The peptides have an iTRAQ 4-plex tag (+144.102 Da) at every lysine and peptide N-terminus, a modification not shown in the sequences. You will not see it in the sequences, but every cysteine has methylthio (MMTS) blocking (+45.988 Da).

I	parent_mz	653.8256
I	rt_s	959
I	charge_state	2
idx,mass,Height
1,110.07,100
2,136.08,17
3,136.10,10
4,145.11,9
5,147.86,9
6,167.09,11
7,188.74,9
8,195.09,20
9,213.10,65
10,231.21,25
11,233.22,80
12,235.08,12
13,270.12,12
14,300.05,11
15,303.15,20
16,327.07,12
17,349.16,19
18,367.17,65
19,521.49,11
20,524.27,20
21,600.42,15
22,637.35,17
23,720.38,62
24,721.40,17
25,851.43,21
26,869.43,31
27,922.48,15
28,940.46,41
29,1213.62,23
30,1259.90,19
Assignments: 213.10 -> y2 +HG; 270.12 -> y3 +G; 367.17 -> y4 +P; 524.27 -> b5; 637.35 -> b6 +L; 869.43 -> b8 +TM; 940.46 -> b9 +A; 195.09 -> y2-H2O; 349.16 -> y4-H2O; 720.38 -> b7-H2O; 851.43 -> b8-H2O; 110.07 -> imm. H; 145.11 -> intact tag
ID: AHGGGLTMAPGHG 99%
Modified residues: only the fixed ones; Calculated mass: 1305.6370 Da; Explained intensity: 60%; Bonds covered: 6 of 12; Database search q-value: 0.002; Cleavage: one end was not made by the enzyme; Order not shown by the fragments: A1-G5, T7-M8, H12-G13

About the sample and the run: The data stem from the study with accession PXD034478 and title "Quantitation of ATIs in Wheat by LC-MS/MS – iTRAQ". Species listed for the study: Triticum aestivum and Triticum turgidum subsp. durum. Digestion of the proteins employed trypsin. Run on Q Exactive HF.